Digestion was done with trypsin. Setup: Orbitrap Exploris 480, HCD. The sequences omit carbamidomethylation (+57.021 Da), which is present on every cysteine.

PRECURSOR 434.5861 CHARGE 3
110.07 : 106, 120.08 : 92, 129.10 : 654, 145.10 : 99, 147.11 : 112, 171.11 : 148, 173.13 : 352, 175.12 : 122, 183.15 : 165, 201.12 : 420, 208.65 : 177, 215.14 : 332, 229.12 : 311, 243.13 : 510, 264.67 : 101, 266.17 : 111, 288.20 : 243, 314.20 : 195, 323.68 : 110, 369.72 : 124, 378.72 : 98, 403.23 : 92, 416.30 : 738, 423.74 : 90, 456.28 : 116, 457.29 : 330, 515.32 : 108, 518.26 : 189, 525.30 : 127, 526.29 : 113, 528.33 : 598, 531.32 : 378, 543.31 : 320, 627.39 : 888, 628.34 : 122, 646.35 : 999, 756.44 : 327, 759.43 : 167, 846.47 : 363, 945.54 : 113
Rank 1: KVEVSIDDIRK [confident, 99%]
Mods: none; Monoisotopic mass: 1300.7351 Da; Mass error: +1.1 ppm; Bond coverage: 7 of 10; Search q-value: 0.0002; Residues the ladder does not order: K1-E3, I9-R10
Annotated peaks:
- 129.10: y1-H2O
- 147.11: y1
- 208.65: y3^2
- 266.17: y4^2
- 323.68: y5^2
- 416.30: y3
- 423.74: y7^2
- 456.28: b4
- 515.32: a5
- 525.30: b5-H2O
- 526.29: b5-NH3
- 531.32: y4
- 543.31: b5
- 628.34: y5-H2O
- 646.35: y5
- 759.43: y6
- 846.47: y7
- 945.54: y8